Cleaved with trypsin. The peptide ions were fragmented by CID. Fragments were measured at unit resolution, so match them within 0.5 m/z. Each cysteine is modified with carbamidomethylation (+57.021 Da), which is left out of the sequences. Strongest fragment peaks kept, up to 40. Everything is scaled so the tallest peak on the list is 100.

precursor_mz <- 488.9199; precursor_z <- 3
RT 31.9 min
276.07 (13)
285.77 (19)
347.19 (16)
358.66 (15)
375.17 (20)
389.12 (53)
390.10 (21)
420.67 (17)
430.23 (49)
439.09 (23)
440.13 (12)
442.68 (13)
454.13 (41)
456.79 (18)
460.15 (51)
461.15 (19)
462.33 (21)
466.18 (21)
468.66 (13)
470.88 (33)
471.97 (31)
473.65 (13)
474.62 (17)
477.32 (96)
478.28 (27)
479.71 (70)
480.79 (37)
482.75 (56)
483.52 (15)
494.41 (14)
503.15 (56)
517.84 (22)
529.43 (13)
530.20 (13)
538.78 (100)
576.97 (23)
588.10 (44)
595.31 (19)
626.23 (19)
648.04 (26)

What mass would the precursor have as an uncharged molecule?
1463.738 Da; that is (m/z − 1.00728) times 3.

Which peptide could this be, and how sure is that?
KGADEFTQQALTR
Probability: 99%
Alternative assignments: none found

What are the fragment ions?
y2 at 276.07, y6^2 at 358.66, b7^2 at 375.17, y3 at 389.12, b8^2 at 439.09, y4 at 460.15, y4+i at 461.15, b9^2 at 503.15, b10^2 at 538.78, y5 at 588.10, b11^2 at 595.31, b6 at 648.04

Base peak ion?
m/z 538.78 is identified as b10^2, representing the first 10 residues (KGADEFTQQA), charge 2+.

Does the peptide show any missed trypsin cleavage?
Missed sites: 1, after K1.

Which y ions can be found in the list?
y2, y3, y4, y5 and y6.